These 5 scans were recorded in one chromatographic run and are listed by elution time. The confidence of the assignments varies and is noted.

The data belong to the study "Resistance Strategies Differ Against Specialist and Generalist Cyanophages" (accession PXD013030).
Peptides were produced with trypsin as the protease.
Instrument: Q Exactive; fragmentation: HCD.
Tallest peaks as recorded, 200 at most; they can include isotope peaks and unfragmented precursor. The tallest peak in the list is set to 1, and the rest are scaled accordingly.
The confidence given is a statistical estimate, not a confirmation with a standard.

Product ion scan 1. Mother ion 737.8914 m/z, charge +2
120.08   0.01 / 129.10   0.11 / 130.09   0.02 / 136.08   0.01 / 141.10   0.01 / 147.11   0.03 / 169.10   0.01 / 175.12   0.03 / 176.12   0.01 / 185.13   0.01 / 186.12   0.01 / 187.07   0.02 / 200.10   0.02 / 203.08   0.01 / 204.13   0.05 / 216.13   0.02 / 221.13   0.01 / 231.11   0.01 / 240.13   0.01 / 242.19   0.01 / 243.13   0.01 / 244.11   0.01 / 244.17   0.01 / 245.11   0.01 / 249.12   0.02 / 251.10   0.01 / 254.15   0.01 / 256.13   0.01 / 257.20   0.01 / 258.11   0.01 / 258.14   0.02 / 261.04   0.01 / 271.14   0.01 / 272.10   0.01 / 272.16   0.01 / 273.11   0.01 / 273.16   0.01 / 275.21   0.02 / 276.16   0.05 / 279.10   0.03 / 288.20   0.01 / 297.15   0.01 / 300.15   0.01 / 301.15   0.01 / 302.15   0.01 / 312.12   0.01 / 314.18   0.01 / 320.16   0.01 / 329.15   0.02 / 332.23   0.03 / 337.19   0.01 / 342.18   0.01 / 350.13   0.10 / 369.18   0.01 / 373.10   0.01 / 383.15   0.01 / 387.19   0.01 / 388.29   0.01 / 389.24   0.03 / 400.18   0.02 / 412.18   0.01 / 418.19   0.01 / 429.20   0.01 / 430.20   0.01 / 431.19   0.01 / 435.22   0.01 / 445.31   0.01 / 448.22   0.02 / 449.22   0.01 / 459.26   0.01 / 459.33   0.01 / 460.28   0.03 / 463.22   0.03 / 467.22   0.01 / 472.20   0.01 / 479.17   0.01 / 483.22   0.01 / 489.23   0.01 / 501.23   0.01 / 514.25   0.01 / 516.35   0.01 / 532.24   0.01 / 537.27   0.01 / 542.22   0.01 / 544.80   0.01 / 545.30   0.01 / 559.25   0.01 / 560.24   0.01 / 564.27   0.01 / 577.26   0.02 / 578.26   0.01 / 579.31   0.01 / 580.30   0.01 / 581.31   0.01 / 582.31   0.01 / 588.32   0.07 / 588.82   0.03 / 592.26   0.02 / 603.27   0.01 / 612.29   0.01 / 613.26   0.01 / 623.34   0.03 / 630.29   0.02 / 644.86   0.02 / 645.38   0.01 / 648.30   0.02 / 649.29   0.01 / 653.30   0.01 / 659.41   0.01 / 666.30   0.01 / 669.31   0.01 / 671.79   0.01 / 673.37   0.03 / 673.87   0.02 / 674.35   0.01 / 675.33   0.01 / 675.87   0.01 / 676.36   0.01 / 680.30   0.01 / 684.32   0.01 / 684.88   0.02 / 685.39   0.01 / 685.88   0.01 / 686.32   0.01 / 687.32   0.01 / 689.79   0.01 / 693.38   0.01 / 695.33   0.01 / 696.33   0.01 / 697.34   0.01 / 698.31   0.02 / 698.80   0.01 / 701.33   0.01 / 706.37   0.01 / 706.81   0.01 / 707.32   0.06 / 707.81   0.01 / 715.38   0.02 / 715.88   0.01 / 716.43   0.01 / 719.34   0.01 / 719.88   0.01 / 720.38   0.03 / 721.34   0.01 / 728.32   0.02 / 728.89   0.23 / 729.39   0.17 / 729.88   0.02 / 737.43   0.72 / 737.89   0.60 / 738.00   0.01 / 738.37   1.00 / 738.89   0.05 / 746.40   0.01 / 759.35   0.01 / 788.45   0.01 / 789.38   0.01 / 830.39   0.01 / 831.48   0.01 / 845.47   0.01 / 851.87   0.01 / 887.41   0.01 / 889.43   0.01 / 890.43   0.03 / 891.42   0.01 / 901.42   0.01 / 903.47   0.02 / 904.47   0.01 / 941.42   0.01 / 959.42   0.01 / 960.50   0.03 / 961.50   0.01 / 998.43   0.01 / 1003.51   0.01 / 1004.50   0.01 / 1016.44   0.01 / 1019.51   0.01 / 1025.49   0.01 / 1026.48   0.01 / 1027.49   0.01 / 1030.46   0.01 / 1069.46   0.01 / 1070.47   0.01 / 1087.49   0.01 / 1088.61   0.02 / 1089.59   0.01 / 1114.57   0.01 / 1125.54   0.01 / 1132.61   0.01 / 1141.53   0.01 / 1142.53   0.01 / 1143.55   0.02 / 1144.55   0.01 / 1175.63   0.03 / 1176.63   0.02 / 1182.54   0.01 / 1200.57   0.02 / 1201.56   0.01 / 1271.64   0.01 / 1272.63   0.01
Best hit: EGISKDEAE[+57.0215]ALKK
Certainty: 0.50
Runners-up: EGISKDEAEALK[+57.0215]K (prob. 0.25)
Matched peaks (first sequence): prec^2+ 737.89 | prec-18^2+ 728.89 | prec-18^2+ 13C 729.39 | y1-18 129.10 | y10^2+ 588.32 | y10 1175.63 | y12^2+ 673.37 | y8 960.50 | y10^2+ 13C 588.82 | y1 147.11 | int(AE[+57.0215]A) 329.15 | int(GIS) 258.14 | y2 275.21 | y10 13C 1176.63 | y11^2+ 644.86 | prec-18^2+ 13C2 729.88 | y12^2+ 13C 673.87 | b2 187.07 | y1-17 130.09 | b11 1200.57 | b10 1087.49 | y7 845.47 | b3 300.15 | y6 716.43 | y9^2+ 544.80 | b6-18 612.29 | b9 1016.44 | y8 13C 961.50 | y4 459.33 | int(GIS-18) 240.13 | b4-18 369.18 | y3 388.29 | b4 387.19 | b7 759.35 | y9^2+ 13C 545.30 | b8 830.39 | b9-18 998.43 | a3 272.16 | y10-18^2+ 579.31 | y2-18 257.20

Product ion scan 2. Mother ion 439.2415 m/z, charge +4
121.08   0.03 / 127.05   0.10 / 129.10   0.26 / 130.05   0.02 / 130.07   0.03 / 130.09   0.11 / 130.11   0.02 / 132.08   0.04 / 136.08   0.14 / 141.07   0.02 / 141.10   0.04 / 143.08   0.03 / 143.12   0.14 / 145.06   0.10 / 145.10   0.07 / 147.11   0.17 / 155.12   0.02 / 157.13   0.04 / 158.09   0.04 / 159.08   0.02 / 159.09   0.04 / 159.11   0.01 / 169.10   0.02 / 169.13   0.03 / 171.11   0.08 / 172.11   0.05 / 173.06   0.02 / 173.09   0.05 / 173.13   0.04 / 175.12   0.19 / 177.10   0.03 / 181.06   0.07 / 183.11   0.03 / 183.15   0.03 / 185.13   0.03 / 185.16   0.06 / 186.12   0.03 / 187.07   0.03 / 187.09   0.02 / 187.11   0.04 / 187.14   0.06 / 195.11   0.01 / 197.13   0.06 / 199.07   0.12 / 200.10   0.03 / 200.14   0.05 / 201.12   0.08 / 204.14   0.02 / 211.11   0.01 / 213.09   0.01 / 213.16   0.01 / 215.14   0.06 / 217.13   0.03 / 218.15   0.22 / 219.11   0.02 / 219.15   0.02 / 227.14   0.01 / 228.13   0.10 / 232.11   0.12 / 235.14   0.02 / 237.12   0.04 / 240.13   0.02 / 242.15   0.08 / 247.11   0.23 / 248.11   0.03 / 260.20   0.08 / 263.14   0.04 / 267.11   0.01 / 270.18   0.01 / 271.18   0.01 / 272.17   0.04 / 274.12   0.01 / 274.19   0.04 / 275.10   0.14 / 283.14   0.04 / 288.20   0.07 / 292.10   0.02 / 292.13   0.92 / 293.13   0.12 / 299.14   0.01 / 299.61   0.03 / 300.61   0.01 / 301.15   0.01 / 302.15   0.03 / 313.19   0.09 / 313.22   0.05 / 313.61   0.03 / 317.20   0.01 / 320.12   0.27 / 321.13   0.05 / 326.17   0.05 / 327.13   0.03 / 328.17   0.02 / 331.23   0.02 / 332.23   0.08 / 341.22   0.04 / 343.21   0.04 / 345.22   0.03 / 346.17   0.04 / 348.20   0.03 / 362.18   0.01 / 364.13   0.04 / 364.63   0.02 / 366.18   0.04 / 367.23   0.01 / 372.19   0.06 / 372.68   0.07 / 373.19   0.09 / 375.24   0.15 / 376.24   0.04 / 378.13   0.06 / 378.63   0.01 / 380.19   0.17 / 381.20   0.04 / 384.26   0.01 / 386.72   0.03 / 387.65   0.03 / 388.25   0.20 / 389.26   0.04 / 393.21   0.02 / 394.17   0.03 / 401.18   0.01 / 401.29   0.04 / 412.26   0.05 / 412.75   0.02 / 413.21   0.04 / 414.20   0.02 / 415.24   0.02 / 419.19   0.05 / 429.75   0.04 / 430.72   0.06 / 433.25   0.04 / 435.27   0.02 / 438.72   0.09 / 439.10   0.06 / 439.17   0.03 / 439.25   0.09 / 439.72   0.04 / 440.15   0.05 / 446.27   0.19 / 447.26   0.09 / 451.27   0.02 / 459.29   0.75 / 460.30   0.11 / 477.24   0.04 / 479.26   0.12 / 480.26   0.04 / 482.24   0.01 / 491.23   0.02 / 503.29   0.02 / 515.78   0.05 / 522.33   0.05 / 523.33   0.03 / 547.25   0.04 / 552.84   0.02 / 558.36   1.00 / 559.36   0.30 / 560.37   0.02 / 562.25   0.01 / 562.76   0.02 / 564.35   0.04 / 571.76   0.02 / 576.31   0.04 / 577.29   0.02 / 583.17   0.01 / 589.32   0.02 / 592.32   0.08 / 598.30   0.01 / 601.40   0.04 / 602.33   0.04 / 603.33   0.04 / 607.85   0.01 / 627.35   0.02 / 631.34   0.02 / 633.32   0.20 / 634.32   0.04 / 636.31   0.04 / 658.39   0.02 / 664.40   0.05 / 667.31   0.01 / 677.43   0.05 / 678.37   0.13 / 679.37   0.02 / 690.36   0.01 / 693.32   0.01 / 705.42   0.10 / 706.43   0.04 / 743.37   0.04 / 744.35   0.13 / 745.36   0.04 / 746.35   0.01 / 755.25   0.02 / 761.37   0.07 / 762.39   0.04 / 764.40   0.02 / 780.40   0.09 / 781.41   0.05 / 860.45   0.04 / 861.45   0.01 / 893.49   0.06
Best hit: LEHVPFGLVQGEDGKK isolated at M+1
Certainty: 0.90
Theoretical neutral mass: 1751.9206 Da
Matched peaks: y1-18 129.10 | y6 633.32 | y1 147.11 | b3 380.19 | y13-18^2+ 678.37 | y7-17 744.35 | b4 479.26 | y1-17 130.09 | b7 780.40 | y3 332.23 | y7 761.37 | y7-17^2+ 372.68 | a2 215.14 | y8^2+ 430.72 | y7-18^2+ 372.19 | b8 893.49 | y10^2+ 515.78 | b7 13C 781.41 | b4 13C 480.26 | y8 860.45 | b5 576.31 | y6 13C 634.32 | b3 13C 381.20 | y7-17 13C 745.36 | y7-18 743.37 | b4^2+ 240.13 | y11^3+ 393.21 | a4 451.27 | b11^2+ 589.32 | y7-17 13C2 746.35 | y8 13C 861.45 | b3-18 362.18

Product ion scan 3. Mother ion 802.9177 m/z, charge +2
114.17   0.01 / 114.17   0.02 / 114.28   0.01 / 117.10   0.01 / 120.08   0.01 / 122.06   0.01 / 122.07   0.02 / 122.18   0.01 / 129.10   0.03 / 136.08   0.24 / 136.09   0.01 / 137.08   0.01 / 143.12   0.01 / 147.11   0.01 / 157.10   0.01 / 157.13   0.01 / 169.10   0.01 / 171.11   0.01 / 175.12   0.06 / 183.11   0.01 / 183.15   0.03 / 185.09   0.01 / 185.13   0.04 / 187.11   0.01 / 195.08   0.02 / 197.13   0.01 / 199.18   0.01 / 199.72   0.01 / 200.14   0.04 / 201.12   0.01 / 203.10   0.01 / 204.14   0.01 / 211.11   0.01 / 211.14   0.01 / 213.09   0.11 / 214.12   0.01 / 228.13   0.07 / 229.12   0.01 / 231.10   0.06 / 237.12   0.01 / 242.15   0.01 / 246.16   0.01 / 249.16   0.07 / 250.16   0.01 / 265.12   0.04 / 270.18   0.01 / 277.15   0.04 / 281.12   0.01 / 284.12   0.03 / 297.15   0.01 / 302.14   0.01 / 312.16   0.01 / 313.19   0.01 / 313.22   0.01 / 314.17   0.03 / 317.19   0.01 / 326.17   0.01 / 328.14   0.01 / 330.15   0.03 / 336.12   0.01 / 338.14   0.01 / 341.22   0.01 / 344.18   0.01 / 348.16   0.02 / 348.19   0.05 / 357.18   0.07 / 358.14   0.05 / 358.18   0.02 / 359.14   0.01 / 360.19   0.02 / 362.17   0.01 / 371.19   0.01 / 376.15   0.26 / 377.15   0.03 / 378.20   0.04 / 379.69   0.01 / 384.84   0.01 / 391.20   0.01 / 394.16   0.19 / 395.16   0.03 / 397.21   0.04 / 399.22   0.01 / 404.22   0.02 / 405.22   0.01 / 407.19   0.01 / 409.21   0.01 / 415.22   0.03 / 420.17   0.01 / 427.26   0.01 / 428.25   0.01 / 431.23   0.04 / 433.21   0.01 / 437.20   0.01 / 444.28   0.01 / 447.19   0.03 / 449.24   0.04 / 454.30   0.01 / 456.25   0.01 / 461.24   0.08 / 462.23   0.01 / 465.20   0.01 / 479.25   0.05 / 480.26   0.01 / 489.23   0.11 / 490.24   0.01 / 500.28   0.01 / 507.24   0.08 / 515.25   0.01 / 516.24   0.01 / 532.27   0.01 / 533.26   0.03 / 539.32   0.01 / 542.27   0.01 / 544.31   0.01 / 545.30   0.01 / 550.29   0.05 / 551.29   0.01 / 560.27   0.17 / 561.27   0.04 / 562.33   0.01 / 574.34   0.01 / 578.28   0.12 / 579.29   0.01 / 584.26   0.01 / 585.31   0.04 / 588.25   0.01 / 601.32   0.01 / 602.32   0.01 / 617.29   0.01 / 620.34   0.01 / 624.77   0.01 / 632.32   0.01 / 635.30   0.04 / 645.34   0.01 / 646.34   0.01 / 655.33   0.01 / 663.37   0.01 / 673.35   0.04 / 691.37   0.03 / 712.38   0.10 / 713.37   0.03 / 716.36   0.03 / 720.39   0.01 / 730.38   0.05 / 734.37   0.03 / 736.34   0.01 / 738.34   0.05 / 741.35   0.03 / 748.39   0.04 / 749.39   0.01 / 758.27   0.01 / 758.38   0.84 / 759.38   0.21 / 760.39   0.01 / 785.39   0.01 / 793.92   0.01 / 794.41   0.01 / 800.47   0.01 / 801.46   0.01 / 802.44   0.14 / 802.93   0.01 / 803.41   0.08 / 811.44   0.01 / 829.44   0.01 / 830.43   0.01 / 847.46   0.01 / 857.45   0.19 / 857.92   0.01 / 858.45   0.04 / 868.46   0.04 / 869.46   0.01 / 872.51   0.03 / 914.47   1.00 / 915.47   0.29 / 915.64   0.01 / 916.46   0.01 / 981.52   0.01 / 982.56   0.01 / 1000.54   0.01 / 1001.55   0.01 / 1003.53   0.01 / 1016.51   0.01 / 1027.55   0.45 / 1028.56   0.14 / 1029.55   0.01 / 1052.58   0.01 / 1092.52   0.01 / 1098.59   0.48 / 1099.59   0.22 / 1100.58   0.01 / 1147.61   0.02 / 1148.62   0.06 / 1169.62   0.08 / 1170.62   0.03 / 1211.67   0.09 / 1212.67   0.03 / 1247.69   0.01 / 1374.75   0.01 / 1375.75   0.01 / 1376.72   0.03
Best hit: ETYIALGVPT[+27.9949]QSAAR
Certainty: 0.90
Theoretical neutral mass: 1603.8206 Da
Matched peaks: y9 914.47 | y7 758.38 | y11 1098.59 | y10 1027.55 | y9 13C 915.47 | b3-18 376.15 | imm Y 136.08 | y11 13C 1099.59 | y7 13C 759.38 | b3 394.16 | y8 857.45 | b5-18 560.27 | y10 13C 1028.56 | b5 578.28 | b2-18 213.09 | b4-18 489.23 | y12 1211.67 | b4 507.24 | int(YI-28) 249.16 | y1 175.12 | b2 231.10 | int(YIA) 348.19 | b7-18 730.38 | a4 479.25 | a5 550.29 | int(TY) 265.12 | int(IA) 185.13 | y8 13C 858.45 | b7 748.39 | int(TYIA) 449.24 | b6-18 673.35 | int(TYI) 378.20 | b5-18 13C 561.27 | int(YI) 277.15 | y12 13C 1212.67 | int(GV-28) 129.10 | b3-18 13C 377.15 | y7-17 741.35 | b6 691.37 | b3 13C 395.16 | int(TYI-18) 360.19 | y4 404.22 | y2 246.16 | prec-17^2+ 794.41 | b8-18 829.44 | y5-17 515.25 | int(LG-28) 143.12 | b7 13C 749.39 | b4-18 13C 490.24 | b8 847.46 | int(IA-28) 157.13 | y13 1374.75 | y13 13C 1375.75 | a6 663.37 | int(LG) 171.11 | int(VP) 197.13 | b5 13C 579.29 | a7 720.39 | y10 13C2 1029.55 | a4 13C 480.26 | y7 13C2 760.39 | imm Y 13C 137.08 | int(TY-28) 237.12 | prec-18^2+ 793.92 | y3 317.19 | int(PT[+27.9949]QSAA) 584.26 | int(ALGV) 341.22 | a5 13C 551.29 | a2 203.10 | int(VPT[+27.9949]) 326.17 | int(GV) 157.10 | int(ALG) 242.15 | y7^2+ 379.69 | int(YI-28) 13C 250.16 | int(LGV) 270.18

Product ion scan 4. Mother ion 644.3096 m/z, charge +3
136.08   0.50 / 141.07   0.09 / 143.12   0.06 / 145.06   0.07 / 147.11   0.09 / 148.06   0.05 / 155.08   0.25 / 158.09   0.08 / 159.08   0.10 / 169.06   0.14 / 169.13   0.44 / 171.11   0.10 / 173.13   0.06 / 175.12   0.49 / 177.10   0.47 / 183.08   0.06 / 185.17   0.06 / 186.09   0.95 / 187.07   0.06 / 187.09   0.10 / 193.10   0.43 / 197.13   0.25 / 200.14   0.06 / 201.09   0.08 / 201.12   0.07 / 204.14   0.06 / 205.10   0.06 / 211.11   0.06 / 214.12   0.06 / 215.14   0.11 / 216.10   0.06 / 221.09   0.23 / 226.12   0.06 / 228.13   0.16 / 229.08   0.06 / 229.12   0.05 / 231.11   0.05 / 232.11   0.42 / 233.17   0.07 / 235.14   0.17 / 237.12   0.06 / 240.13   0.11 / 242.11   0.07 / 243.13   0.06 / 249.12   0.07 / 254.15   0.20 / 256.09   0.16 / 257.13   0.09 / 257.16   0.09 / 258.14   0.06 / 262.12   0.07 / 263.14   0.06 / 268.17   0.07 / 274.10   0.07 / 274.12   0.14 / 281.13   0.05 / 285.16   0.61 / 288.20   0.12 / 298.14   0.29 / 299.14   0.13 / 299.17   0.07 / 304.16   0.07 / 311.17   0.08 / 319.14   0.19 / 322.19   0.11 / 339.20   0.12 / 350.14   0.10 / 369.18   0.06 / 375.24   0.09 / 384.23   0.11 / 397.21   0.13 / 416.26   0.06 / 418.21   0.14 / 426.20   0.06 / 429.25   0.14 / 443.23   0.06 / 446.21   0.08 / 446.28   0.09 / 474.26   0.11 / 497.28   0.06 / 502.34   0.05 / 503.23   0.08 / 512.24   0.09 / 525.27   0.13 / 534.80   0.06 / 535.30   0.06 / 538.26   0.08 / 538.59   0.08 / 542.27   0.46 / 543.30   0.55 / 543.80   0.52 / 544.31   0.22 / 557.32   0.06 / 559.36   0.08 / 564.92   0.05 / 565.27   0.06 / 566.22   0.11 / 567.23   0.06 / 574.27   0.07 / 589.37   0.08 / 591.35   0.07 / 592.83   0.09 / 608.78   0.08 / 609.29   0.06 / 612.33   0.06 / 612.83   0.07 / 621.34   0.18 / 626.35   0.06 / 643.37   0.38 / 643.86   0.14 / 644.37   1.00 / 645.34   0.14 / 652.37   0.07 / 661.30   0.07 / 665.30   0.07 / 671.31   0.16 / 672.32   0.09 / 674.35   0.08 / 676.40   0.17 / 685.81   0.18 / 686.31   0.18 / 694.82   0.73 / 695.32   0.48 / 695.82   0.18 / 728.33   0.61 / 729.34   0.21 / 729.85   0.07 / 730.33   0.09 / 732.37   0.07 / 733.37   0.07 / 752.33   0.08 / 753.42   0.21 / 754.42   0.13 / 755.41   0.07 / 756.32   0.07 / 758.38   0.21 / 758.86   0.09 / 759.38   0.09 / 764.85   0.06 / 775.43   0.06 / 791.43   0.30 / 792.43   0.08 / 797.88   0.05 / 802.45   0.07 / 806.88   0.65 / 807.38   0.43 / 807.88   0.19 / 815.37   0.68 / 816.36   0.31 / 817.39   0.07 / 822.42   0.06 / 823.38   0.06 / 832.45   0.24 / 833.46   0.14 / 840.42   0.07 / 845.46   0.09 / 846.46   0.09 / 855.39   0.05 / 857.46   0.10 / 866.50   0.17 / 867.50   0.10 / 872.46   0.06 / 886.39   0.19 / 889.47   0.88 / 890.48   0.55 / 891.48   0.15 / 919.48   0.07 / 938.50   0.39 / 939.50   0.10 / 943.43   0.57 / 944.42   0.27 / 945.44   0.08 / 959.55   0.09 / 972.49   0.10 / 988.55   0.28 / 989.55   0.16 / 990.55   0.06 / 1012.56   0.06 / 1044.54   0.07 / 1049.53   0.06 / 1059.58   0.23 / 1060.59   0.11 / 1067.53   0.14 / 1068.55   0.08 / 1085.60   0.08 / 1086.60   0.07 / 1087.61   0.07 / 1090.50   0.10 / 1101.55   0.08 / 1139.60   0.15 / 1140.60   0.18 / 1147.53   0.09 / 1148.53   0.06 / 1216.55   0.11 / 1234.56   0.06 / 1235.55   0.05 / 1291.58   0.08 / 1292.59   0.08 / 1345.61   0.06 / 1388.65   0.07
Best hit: ANVVGTPGSGFGASGEGYFR isolated at M+1
Certainty: 0.99
Theoretical neutral mass: 1928.9017 Da
Matched peaks: b2 186.09 | y14^2+ 694.82 | y7 815.37 | y6 728.33 | b3 285.16 | y9 943.43 | imm Y 136.08 | y1 175.12 | y14^2+ 13C 695.32 | y4 542.27 | y9 13C 944.42 | y6 13C 729.34 | y14-18^2+ 685.81 | y14^2+ 13C2 695.82 | b7-18 621.34 | y14-18^2+ 13C 686.31 | y5 671.31 | int(SGE-18) 256.09 | b2-17 169.06 | b6-17 525.27 | b4 384.23 | int(VGT-18) 240.13 | y2 322.19 | int(EGY) 350.14 | b2 13C 187.09 | y10 1090.50 | a3 257.16 | int(PGSGF) 446.21 | a2 158.09 | int(PGS) 242.11 | b10 840.42 | y11^2+ 574.27 | int(SGE) 274.10 | b16 1388.65 | int(GFG) 262.12 | y12 1234.56 | b10-18 822.42 | int(VGT) 258.14 | y17^2+ 823.38 | y16-18^2+ 764.85 | int(GAS) 216.10 | y12 13C 1235.55

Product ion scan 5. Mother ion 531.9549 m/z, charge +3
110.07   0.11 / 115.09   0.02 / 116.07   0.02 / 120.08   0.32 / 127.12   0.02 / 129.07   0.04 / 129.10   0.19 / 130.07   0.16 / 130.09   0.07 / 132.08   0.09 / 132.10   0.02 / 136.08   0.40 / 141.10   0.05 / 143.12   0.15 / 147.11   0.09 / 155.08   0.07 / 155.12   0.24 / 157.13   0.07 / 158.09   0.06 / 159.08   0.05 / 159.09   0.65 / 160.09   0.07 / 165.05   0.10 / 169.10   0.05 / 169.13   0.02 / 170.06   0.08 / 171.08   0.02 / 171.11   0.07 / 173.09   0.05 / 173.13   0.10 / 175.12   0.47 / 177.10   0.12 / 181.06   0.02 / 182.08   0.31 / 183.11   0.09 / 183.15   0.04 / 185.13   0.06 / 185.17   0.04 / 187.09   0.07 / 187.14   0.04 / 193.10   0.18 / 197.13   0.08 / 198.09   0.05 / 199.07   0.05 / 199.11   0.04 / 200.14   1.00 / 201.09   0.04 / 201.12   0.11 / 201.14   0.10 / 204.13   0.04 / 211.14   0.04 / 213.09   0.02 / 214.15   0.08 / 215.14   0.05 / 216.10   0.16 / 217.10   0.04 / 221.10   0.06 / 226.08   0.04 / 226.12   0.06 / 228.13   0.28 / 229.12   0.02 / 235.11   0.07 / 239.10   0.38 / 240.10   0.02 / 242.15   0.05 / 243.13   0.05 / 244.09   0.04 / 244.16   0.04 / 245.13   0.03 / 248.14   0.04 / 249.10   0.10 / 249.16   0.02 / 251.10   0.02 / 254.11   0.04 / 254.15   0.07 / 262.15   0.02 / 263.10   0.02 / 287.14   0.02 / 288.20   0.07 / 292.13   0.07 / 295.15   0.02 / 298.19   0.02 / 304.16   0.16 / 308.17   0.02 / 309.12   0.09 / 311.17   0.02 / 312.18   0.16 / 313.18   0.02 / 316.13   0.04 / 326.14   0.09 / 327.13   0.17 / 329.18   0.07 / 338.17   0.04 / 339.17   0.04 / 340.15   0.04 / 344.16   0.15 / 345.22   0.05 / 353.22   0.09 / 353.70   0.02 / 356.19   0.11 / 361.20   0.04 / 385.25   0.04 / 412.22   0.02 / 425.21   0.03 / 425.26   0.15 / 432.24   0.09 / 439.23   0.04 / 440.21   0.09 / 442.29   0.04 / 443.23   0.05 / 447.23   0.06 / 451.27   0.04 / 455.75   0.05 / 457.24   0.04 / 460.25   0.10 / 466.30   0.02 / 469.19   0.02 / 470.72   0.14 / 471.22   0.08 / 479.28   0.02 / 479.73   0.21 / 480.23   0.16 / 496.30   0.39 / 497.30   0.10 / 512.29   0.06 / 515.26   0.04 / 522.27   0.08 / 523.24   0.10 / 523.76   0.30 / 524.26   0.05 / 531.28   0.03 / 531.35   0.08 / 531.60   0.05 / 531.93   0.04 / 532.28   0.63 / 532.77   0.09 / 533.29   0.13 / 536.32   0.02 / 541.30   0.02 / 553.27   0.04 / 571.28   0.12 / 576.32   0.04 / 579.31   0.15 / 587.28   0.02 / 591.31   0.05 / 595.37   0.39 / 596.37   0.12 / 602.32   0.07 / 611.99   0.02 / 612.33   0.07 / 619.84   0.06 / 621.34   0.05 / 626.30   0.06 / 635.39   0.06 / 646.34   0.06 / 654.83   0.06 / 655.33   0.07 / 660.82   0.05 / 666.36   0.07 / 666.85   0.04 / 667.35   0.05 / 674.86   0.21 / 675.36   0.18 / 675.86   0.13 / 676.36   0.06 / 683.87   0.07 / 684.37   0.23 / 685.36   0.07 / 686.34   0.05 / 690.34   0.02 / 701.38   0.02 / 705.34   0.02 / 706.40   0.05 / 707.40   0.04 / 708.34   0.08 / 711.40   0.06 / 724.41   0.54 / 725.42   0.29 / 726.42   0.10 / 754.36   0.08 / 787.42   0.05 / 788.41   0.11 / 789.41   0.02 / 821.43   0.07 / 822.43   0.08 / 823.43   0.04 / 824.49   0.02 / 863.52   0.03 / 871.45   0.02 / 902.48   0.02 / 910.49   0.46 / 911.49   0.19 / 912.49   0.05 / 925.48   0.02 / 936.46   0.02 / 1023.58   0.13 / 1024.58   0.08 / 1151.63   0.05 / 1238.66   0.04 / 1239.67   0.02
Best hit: [+57.0215]-AVQSQLWEVAIHR
Certainty: 0.65
Matched peaks: a2 200.14 | imm W 159.09 | y6 724.41 | y1 175.12 | y7 910.49 | y5 595.37 | y4 496.30 | y6 13C 725.42 | b2 228.13 | b6 684.37 | y11-18^2+ 674.86 | y7 13C 911.49 | y11-18^2+ 13C 675.36 | y2 312.18 | int(QS) 216.10 | int(VA-28) 143.12 | int(QSQ) 344.16 | y3 425.26 | y8 1023.58 | y11-18^2+ 13C2 675.86 | b5 571.28 | y5 13C 596.37 | imm H 110.07 | int(EV-28) 201.12 | b3 356.19 | y6 13C2 726.42 | y4 13C 497.30 | a2 13C 201.14 | int(QSQ-18) 326.14 | y8 13C 1024.58 | int(QL-28) 214.15 | b6-18 666.36 | int(AI-28) 157.13 | int(SQL) 329.18 | b6 13C 685.36 | int(VA) 171.11 | imm W 13C 160.09 | y11^2+ 683.87 | y1-17 158.09 | y10^2+ 619.84 | int(AI) 185.13 | y8^2+ 512.29 | y7-17^2+ 447.23 | y9 1151.63 | int(QL) 242.15 | int(QS-18) 198.09 | y7 13C2 912.49 | y6-18 706.40 | b6-18 13C 667.35 | b4 443.23 | y7^2+ 455.75 | b5-18 553.27 | y6-18 13C 707.40 | int(SQLW) 515.26 | y9^2+ 576.32 | int(QSQL) 457.24 | b1 129.07 | b3-17 339.17 | y10 1238.66 | int(QS) 13C 217.10 | b4-18 425.21 | y2 13C 313.18 | y6-18^2+ 353.70 | int(SQL-18) 311.17 | y4-17 479.28 | int(EV) 229.12 | y2-17 295.15 | y5^2+ 298.19 | y10 13C 1239.67